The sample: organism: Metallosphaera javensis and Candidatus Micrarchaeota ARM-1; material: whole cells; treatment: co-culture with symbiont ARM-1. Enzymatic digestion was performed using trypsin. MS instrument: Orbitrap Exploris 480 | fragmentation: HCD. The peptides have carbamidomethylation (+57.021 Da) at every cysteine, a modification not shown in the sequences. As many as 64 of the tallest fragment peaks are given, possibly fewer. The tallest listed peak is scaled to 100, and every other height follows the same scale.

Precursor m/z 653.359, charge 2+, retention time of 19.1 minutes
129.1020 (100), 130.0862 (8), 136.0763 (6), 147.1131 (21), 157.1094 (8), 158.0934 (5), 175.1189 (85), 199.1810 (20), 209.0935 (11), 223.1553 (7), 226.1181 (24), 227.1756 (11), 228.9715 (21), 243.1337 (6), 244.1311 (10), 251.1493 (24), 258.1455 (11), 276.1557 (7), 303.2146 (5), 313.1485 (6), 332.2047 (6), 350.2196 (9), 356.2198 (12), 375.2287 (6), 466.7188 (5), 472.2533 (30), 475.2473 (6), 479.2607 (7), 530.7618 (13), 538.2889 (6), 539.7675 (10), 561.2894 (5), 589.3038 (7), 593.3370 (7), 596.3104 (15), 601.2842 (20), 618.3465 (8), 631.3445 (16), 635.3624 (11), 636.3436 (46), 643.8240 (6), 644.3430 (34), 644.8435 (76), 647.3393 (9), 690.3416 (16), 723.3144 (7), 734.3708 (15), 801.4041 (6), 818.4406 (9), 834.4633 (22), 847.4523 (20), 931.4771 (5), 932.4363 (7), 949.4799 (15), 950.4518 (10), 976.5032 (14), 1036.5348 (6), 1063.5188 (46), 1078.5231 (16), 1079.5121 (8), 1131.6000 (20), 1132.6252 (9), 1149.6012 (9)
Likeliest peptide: RLSDSLETTKR
How sure: 0.99
Also possible: n/a
Modifications: none
Calculated mass: 1304.7048 Da
Measured neutral mass: 1304.703 Da
Peak assignments:
- 157.11: y1-H2O+
- 158.09: y1-NH3+
- 175.12: y1+
- 303.21: y2+
- 472.25: b4+
- 475.25: y8++
- 644.34: precursor-H2O++
- 644.84: precursor-NH3++
- 801.40: b7+
- 834.46: y7+
- 931.48: y8-H2O+
- 949.48: y8+
- 1036.53: y9+
- 1131.60: b10+
- 1149.60: y10+